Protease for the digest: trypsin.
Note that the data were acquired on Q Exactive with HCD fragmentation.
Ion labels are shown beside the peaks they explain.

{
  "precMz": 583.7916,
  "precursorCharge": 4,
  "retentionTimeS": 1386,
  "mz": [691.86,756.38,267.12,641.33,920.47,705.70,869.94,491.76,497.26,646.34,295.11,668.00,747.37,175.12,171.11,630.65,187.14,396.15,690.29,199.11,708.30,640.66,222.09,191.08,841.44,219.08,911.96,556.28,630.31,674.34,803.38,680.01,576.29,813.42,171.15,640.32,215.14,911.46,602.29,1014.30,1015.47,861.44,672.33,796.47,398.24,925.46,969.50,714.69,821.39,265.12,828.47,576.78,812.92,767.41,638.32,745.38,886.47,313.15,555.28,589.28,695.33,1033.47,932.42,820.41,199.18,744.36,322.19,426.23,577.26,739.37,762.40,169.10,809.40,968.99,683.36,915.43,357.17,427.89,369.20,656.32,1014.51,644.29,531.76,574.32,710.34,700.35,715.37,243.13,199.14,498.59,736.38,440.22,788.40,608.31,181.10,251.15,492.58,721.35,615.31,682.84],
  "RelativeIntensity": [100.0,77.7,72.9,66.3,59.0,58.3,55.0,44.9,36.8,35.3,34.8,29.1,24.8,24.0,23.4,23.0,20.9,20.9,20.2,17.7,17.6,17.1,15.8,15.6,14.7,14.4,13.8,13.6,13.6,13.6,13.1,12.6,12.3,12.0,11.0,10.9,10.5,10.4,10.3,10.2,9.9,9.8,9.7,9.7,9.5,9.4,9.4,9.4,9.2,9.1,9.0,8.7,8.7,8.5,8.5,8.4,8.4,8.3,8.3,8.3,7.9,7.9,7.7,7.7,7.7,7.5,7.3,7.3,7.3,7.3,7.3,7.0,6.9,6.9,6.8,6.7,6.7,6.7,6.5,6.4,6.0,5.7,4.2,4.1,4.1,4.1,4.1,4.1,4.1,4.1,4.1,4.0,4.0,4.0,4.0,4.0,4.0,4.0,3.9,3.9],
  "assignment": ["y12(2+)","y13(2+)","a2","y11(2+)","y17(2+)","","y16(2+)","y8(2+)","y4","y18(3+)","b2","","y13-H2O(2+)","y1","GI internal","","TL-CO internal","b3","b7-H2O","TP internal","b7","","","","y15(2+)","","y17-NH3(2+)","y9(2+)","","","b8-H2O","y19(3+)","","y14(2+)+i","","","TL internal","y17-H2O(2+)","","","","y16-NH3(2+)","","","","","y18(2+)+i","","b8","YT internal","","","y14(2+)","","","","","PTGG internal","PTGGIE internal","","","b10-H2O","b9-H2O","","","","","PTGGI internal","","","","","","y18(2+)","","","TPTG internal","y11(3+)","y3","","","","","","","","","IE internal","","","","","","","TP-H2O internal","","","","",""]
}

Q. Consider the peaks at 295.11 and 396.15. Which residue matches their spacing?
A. Between the peaks lies a gap of 101.04, matching threonine (T), for which the residue mass is 101.05.

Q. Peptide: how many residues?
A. Peptide length = 21 residues.

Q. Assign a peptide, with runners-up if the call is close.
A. MYTPTGGIETLGELRTDQHGR (confidence 99%)

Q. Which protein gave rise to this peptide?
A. L-lysine 6-oxidase (CCNA_00591, A0A0H3C436), residues 222 to 242.

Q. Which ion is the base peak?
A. m/z 691.86: y12(2+), the last 12 residues (TLGELRTDQHGR), charge 2+.